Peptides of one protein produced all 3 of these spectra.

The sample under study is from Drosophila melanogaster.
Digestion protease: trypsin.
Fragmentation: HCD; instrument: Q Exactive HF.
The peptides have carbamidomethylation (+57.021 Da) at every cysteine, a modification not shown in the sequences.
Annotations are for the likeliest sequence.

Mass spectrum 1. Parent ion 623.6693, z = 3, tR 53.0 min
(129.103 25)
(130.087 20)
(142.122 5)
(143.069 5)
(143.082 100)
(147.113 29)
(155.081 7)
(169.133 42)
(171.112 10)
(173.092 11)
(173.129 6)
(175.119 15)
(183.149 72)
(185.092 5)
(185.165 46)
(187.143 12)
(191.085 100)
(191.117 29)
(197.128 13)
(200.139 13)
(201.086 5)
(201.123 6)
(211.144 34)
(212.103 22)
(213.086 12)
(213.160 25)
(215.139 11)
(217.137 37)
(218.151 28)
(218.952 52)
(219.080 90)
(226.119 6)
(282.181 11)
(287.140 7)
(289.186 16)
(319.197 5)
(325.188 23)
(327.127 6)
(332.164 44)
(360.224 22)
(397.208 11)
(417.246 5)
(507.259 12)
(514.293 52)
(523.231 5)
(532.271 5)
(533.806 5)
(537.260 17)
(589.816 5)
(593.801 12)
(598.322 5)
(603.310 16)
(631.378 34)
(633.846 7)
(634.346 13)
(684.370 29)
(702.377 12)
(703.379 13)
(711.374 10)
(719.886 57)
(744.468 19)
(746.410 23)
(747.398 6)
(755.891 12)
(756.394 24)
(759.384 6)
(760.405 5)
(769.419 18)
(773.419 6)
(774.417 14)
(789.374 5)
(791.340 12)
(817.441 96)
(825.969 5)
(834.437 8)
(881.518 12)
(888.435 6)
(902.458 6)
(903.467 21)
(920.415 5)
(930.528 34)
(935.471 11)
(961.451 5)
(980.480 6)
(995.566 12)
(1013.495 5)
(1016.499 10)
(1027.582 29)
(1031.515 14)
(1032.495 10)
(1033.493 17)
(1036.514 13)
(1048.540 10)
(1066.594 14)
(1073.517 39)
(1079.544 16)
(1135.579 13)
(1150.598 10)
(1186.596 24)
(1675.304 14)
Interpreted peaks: y1 147.11, y2 218.15, y3 289.19, y4 360.22, y7 631.38, y8 744.47, y9 881.52, y10 995.57, y11 1066.59, y11++ 533.81, y12++ 598.32, y13++ 633.85, y14++ 684.37, y15++ 719.89, y16++ 769.42, y17++ 825.97, b2 219.08, b3 332.16, b6 603.31, y1-H2O 129.10, y1-NH3 130.09, y2-H2O 200.14, y2-NH3 201.12, y12-NH3++ 589.82, y15-NH3++ 711.37, y16-H2O++ 760.41, y17-NH3++ 817.44, a2 191.09
Candidate sequences:
- SMLVATAEANHLTAVAAAK (99%)
Further peaks fit a co-eluting peptide: LTQEAVADLER [z=2] - y1 175.12, b2 215.14, y3 417.25, y4 532.27, y6 702.38, y7 773.42, y8 902.46

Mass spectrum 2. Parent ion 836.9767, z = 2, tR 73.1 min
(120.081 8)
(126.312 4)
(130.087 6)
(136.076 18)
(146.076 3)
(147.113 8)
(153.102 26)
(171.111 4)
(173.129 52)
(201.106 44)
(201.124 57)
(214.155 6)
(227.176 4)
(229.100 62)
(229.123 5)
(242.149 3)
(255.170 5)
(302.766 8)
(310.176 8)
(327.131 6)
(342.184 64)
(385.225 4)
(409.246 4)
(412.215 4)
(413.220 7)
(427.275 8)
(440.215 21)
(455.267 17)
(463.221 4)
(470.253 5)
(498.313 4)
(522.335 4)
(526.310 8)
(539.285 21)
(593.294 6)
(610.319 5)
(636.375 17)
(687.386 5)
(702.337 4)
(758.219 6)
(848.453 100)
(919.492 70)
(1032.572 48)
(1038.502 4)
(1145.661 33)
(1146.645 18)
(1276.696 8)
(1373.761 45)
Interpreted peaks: y1 147.11, y2 310.18, y3 409.25, y4 522.34, y5 636.38, y7 848.45, y8 919.49, y9 1032.57, y10 1145.66, y11 1276.70, y12 1373.76, y12++ 687.39, b2 201.12, y1-NH3 130.09, a2 173.13, internal PM-CO 201.11, internal LL 227.18, internal PM 229.10, internal PDN 327.13, internal PML 342.18, internal PDNL 440.22, internal PMLL 455.27, internal PMLLA 526.31, internal PDNLV 539.29, imm. Y 136.08
Candidate sequences:
- SLVPMLLAPDNLVYK (90%)

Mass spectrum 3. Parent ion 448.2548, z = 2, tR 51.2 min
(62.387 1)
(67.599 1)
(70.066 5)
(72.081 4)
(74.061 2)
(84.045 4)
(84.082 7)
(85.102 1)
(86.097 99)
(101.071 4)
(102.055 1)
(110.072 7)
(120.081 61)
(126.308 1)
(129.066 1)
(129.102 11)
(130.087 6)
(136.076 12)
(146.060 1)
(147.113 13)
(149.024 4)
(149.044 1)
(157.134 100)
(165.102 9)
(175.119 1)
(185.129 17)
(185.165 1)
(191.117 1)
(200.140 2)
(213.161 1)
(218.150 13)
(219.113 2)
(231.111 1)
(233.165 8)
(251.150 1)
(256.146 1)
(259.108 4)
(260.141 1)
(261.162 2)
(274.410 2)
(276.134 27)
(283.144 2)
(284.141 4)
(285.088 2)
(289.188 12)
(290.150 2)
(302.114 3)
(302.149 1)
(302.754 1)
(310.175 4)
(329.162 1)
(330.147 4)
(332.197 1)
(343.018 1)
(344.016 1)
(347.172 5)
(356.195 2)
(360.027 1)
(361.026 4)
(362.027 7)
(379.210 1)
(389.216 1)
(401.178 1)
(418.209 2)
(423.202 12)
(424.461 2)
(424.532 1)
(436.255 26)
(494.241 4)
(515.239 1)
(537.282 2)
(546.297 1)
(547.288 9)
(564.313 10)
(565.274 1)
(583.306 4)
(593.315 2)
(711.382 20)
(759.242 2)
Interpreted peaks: y1 147.11, y2 218.15, y3 289.19, y4 436.26, y5 564.31, y6 711.38, y6++ 356.20, b2 185.13, b3 332.20, y1-H2O 129.10, y1-NH3 130.09, y2-H2O 200.14, y5-NH3 547.29, a2 157.13, internal FA-CO 191.12, internal FA 219.11, internal LF-CO 233.17, internal LF 261.16, internal FQ 276.13, internal FAA 290.15, internal QFA 347.17, internal LFQ 389.22, internal QFAA 418.21, internal FQF 423.20, internal FQFA 494.24, imm. Q-NH3 84.05, imm. K-NH3 84.08, imm. L/I 86.10, imm. Q 101.07, imm. F 120.08
Candidate sequences:
- ALFQFAAK (99%)

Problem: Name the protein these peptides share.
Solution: Atlastin (atl, Q9VC57).

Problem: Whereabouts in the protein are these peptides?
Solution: SLVPMLLAPDNLVYK (274-288), SMLVATAEANHLTAVAAAK (321-339), ALFQFAAK (373-380).

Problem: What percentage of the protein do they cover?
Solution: Coverage 8% (42/541 residues).